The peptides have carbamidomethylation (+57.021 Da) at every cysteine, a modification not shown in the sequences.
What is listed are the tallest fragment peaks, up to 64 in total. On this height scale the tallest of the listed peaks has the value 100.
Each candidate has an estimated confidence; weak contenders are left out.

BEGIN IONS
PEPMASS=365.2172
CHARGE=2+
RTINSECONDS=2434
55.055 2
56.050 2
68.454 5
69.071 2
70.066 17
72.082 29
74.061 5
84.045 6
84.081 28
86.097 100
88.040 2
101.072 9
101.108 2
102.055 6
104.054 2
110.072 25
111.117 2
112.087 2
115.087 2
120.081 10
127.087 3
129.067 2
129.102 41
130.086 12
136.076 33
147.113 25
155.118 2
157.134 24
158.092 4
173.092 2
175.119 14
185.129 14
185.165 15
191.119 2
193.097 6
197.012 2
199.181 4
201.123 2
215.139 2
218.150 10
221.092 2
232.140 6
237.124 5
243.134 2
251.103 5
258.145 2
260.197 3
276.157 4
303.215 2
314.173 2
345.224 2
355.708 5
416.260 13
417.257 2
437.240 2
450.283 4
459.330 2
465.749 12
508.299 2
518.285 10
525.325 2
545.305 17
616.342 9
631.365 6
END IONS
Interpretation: LAEAIGR
Confidence: confident, 99%
Elemental formula: C31H56N10O10
Theoretical neutral mass: 728.4181 Da
Mass error: +2.4 ppm
Protein match: ATP-binding cassette sub-family D member 3 (Abcd3, Q9VWC8)
Protein positions: 371-377
Organism: Drosophila melanogaster
Fragment matches:
175.119 → y1 +R
232.140 → y2 +G
345.224 → y3 +I
416.260 → y4 +A
545.305 → y5 +E
616.342 → y6 +A
185.129 → b2 +LA
314.173 → b3 +E
158.092 → y1-NH3
157.134 → a2
84.045 → immonium E-H2O
86.097 → immonium L/I
102.055 → immonium E
112.087 → immonium R-NH3

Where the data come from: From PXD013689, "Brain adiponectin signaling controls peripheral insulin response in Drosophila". The sample is from Drosophila melanogaster. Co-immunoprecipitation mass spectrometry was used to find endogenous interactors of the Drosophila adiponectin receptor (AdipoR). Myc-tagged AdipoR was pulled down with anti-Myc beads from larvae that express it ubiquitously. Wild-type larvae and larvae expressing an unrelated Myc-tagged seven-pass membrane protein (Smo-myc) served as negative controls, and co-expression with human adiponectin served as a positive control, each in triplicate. Conditions of this sample: material: whole larvae lysate; extract: anti-Myc immunoprecipitation. Peptides were produced with trypsin as the protease. Instrument: Q Exactive.